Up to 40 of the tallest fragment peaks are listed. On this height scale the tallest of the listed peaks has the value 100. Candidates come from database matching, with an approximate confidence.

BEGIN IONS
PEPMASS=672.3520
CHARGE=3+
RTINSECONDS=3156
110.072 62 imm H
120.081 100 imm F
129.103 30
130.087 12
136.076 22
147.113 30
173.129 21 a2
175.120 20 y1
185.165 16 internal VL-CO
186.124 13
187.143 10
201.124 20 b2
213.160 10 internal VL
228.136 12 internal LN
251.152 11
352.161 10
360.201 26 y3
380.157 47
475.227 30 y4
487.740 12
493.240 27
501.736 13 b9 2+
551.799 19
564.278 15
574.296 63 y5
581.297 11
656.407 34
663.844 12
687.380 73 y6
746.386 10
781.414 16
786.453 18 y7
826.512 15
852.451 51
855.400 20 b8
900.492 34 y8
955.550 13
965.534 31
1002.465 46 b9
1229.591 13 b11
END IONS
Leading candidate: SLQSHTSNFLNVLVDANR (0.99)
PTMs: none; Theoretical neutral mass: 2014.0232 Da; Error: +5.4 ppm; Matched intensity: 57%; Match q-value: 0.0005; Taxon: Arabidopsis thaliana; Measured neutral mass: 2014.034 Da; Cleavage: one end was not made by the enzyme

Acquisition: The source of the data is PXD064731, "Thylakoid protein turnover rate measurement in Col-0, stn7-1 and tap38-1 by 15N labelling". Sample species: Arabidopsis thaliana. Conditions of this sample: strain: Col-0; genotype: wild type; treatment: 15N metabolic labelling. Proteolytic enzyme: trypsin. Spectra from Orbitrap Exploris 240, fragmentation method HCD.